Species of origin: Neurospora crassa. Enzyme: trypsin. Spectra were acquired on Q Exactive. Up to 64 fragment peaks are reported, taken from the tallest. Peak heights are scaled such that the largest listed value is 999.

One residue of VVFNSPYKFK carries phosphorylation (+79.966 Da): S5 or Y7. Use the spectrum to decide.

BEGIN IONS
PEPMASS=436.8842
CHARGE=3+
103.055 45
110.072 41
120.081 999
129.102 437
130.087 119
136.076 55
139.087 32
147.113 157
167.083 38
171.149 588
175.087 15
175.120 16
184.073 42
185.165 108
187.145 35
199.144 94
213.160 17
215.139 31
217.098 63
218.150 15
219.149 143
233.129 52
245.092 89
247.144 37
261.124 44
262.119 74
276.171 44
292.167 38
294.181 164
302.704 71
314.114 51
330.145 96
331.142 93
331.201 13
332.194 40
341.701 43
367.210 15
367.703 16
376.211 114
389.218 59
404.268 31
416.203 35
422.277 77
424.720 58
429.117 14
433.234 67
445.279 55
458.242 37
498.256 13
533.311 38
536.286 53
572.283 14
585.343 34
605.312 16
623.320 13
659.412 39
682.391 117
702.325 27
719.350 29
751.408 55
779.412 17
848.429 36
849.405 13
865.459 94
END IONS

Checked against y5^2+ at 341.701, y4 at 585.343 and y5 at 682.391: S5 fits, no fit for Y7. VVFNS[+79.9663]PYKFK, with S5 as the site.

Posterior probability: 0.99
Identified fragments: 147.113 (y1), 294.181 (y2), 422.277 (y3), 585.343 (y4), 682.391 (y5), 341.701 (y5^2+), 849.405 (y6), 199.144 (b2), 129.102 (y1-H2O), 130.087 (y1-NH3), 276.171 (y2-H2O), 404.268 (y3-H2O), 751.408 (y6-H3PO4), 376.211 (y6-H3PO4^2+), 865.459 (y7-H3PO4), 433.234 (y7-H3PO4^2+), 171.149 (a2), 219.149 (internal VF-CO), 233.129 (internal PY-CO), 247.144 (internal VF), 261.124 (internal PY), 262.119 (internal FN), 292.167 (internal YK), 389.218 (internal PYK), 429.117 (internal FNS[+79.9663]), 536.286 (internal PYKF), 120.081 (imm. F), 136.076 (imm. Y)